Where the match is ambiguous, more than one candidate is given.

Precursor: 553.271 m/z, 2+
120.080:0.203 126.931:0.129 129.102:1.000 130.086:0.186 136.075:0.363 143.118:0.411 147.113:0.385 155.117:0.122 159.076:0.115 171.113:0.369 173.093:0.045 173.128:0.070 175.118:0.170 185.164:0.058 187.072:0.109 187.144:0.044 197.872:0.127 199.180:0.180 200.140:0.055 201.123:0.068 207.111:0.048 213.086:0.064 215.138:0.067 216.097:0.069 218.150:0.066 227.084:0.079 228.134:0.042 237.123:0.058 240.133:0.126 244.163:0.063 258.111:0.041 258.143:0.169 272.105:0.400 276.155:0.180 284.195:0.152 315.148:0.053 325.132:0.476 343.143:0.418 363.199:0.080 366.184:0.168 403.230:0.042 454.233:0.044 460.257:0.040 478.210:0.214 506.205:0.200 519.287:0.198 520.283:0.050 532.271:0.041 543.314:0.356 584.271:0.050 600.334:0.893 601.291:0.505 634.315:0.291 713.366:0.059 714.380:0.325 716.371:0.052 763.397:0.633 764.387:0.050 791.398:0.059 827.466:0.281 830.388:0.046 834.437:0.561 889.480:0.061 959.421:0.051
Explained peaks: y1 147.113 | y2 276.155 | y5 543.314 | y6 600.334 | y7 763.397 | y8 834.437 | b2 272.105 | b3 343.143 | b4 506.205 | b8 830.388 | b9 959.421 | y1-H2O 129.102 | y1-NH3 130.086 | y2-H2O 258.143 | b3-H2O 325.132 | a3 315.148 | a4 478.210 | internal GL-CO 143.118 | internal GL 171.113 | internal KA 200.140 | imm(Y) 136.075
Candidate: C[+39.9949]KAYGPGLEK
P(correct): 75%

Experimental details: Protease for the digest: trypsin. Fragmentation: HCD.